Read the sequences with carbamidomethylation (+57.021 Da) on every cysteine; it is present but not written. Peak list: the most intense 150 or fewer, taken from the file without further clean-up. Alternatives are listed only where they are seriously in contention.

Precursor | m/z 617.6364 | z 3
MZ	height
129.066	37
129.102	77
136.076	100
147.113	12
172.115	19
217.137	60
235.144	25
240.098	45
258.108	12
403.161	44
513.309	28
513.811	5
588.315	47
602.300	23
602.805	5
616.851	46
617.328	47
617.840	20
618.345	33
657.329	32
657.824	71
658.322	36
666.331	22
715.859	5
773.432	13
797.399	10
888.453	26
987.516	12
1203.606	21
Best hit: EQYVQSEVDGKPTGWK
Assignment confidence: confident
Modified residues: none; Molecular formula: C82H123N21O28; Theoretical neutral mass: 1849.8846 Da; Precursor mass error: +1.5 ppm; Matched intensity: 66%; Backbone bonds with an ion: 9 of 15; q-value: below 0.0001; Source protein: DNA topoisomerase 1 (topA, Q88KZ9)
Fragment ions:
147.113	y1
588.315	y5
773.432	y7
888.453	y8
987.516	y9
1203.606	y11
602.300	y11^2+
666.331	y12^2+
715.859	y13^2+
797.399	y14^2+
258.108	b2
129.102	y1-18
657.329	y12-18^2+
657.824	y12-17^2+
240.098	b2-18
403.161	b3-18
136.076	immonium Y
602.805	y11^2+ M+1
658.322	y12-17^2+ M+1

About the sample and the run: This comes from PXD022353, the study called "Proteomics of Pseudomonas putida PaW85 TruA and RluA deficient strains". Species: Pseudomonas putida KT2440. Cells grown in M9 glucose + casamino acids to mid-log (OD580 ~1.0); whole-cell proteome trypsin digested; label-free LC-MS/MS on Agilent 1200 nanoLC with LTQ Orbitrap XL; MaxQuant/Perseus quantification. Sample details: strain: PaW85 (KT2440 isogenic); material: whole cells; genotype: rluA deletion; medium: M9 glucose + casamino acids; time: mid-log phase. Digested with trypsin. Acquisition was done on LTQ Orbitrap XL.